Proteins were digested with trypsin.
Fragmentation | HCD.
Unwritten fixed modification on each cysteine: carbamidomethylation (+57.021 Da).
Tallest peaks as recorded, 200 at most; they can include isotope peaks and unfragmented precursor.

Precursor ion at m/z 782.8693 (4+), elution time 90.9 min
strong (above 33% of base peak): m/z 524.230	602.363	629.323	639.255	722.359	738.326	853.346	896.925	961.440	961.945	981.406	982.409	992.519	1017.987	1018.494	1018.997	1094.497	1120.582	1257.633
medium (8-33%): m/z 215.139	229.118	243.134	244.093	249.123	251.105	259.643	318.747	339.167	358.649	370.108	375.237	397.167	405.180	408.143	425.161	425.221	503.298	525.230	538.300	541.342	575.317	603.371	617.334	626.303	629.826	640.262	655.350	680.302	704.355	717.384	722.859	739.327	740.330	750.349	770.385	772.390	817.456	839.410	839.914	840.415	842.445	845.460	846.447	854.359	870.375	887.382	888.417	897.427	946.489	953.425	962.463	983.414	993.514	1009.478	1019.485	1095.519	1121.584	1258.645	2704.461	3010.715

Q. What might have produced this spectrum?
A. [+42.0106]-MNHVDVDQILEDYAWHQFQDVQSLR (confidence 99%)

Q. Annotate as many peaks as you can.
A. 375.237 = y3 +SLR | 503.298 = y4 +Q | 602.363 = y5 +V | 717.384 = y6 +D | 845.460 = y7 +Q | 992.519 = y8 +F | 1120.582 = y9 +Q | 1257.633 = y10 +H | 629.323 = y10²⁺ | 722.359 = y11²⁺ +W | 839.410 = y13²⁺ +YA | 896.925 = y14²⁺ +D | 961.440 = y15²⁺ +E | 1017.987 = y16²⁺ +L | 425.161 = b3 +[+42.0106]-MNH | 524.230 = b4 +V | 639.255 = b5 +D | 738.326 = b6 +V | 853.346 = b7 +D | 981.406 = b8 +Q | 1094.497 = b9 +I | 888.417 = y14-NH3²⁺ | 1009.478 = y16-NH3²⁺ | 397.167 = a3 | 215.139 = internal-LE-CO | 243.134 = internal-LE | 244.093 = internal-DQ | 408.143 = internal-EDY | 525.230 = b4 iso1 | 603.371 = y5 iso1 | 629.826 = y10²⁺ iso1 | 640.262 = b5 iso1 | 722.859 = y11²⁺ iso1 | 739.327 = b6 iso1 | 740.330 = b6 iso2 | 839.914 = y13²⁺ iso1 | 840.415 = y13²⁺ iso2 | 897.427 = y14²⁺ iso1 | 961.945 = y15²⁺ iso1 | 982.409 = b8 iso1 | 983.414 = b8 iso2 | 993.514 = y8 iso1 | 1018.494 = y16²⁺ iso1 | 1018.997 = y16²⁺ iso2 | 1121.584 = y9 iso1 | 1258.645 = y10 iso1

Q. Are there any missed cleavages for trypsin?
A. None present.

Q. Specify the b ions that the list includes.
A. b3, b4, b5, b6, b7, b8 and b9.

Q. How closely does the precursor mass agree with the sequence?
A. Taking 782.8687 as the calculated m/z, the error equals +0.7 ppm.

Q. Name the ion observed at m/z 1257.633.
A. m/z 1257.633 is identified as y10, representing the last 10 residues (HQFQDVQSLR), charge 1+.